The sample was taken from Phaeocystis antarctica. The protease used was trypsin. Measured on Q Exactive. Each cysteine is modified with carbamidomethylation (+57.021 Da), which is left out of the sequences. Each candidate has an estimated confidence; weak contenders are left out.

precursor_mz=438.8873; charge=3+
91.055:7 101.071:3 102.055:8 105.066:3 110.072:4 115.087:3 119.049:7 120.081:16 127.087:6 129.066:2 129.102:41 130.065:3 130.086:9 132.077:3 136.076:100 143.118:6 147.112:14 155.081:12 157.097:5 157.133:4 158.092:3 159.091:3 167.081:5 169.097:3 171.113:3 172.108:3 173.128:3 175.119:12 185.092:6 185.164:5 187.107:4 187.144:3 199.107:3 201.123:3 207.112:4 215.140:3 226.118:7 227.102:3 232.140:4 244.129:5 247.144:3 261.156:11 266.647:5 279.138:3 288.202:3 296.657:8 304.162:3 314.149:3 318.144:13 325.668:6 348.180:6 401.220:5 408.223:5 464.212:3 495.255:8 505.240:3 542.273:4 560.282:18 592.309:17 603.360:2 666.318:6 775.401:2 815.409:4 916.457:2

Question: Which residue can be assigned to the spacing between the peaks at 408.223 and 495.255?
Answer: Gap of 87.032 observed, consistent with residue mass 87.032 for serine (S).

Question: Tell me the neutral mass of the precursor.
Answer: By the relation M = (m/z − 1.00728) × 3, M is 1313.640 Da.

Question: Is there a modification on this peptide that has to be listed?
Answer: No, none.

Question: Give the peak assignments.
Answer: {"147.112": "y1+", "261.156": "y2+", "408.223": "y3+", "495.255": "y4+", "592.309": "y5+", "296.657": "y5++", "560.282": "b6+", "129.102": "y1-H2O+", "130.086": "y1-NH3+", "244.129": "y2-NH3+", "226.118": "b3-NH3+", "542.273": "b6-H2O+", "127.087": "PG-CO internal", "155.081": "PG internal", "157.097": "PS-CO internal", "167.081": "PS-H2O internal", "185.092": "PS internal", "318.144": "PGY internal", "120.081": "F immonium", "136.076": "Y immonium"}

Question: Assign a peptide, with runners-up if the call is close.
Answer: GGKPGYYPSFNK
How sure: high
Other candidates: nothing close

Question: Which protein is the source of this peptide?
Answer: Chlorophyll a-b binding protein, chloroplastic (PANT1444_LOCUS2378, A0A7S0E0K2), residues 57 to 68.

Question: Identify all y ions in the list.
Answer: y1, y2, y3, y4 and y5.

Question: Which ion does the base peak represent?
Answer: At m/z 136.076 the ion is Y immonium, which denotes the immonium ion of tyrosine.